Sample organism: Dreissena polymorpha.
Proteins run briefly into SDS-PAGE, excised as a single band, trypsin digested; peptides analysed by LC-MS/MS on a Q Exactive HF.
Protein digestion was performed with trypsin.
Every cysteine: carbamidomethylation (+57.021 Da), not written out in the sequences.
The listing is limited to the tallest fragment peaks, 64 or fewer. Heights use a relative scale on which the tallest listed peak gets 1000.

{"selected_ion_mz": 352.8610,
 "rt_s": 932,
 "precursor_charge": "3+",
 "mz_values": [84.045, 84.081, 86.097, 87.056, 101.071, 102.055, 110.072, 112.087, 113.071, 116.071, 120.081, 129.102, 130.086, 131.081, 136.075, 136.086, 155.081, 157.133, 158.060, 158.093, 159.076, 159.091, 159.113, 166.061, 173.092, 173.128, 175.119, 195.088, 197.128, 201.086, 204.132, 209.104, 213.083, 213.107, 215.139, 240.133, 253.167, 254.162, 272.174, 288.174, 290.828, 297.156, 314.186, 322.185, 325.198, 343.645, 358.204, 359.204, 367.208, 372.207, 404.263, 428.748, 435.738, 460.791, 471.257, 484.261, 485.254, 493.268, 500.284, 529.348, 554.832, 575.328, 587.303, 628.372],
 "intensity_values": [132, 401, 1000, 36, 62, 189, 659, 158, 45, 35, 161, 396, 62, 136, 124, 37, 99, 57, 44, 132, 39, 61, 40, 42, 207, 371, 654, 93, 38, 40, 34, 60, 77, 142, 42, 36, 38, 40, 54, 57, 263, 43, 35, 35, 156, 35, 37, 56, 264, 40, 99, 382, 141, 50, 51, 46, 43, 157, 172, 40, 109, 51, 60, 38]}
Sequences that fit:
  AELRQHFR | near certain
PTMs: none | Theoretical neutral mass: 1055.5625 Da | Bonds covered: 6 of 7 | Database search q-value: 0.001 | Species: Dreissena polymorpha | Neutral mass: 1055.561 Da | Residues the ladder does not order: Q5-H6
Fragment annotation: 175.119 [y_1] | 322.185 [y_2] | 587.303 [y_4] | 372.207 [y_5++] | 428.748 [y_6++] | 493.268 [y_7++] | 201.086 [b_2] | 158.093 [y_1-NH3] | 484.261 [y_7-H2O++] | 173.092 [a_2] | 84.045 [imm E-H2O] | 86.097 [imm L/I] | 101.071 [imm Q] | 102.055 [imm E] | 110.072 [imm H] | 112.087 [imm R-NH3] | 120.081 [imm F]